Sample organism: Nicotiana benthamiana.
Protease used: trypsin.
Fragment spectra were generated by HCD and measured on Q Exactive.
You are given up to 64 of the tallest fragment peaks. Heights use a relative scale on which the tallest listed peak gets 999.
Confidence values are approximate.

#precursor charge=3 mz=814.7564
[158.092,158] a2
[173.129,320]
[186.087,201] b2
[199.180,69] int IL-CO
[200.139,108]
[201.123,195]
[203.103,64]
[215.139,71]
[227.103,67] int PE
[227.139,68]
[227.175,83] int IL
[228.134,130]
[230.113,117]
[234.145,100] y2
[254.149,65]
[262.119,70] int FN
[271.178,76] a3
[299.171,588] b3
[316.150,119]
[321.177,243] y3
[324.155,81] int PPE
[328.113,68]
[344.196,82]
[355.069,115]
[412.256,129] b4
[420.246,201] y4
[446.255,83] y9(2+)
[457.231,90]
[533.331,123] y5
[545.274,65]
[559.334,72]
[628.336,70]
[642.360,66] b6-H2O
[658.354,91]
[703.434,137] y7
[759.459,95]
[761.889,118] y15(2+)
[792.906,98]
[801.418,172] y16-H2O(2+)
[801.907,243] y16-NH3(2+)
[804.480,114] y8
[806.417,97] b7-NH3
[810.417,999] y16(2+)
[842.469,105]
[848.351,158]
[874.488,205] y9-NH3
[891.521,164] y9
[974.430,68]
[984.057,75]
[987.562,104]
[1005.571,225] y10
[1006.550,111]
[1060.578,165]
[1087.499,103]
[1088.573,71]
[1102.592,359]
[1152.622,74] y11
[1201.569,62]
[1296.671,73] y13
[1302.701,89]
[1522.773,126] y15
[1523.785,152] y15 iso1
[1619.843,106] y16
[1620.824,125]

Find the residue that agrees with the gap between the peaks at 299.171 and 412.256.
The peaks are 113.085 apart, matching leucine or isoleucine (L/I) with residue mass 113.084.

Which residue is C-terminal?
Lysine, i.e. K.

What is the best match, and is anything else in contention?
{"NAILFTYPPEGSFNSTGLIVSSK": "confident"}

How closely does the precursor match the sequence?
Theoretical m/z 814.7566; mass error -0.2 ppm.

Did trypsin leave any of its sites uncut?
None present.

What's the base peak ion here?
m/z 810.417 is y16(2+): the last 16 residues (PPEGSFNSTGLIVSSK), charge 2+.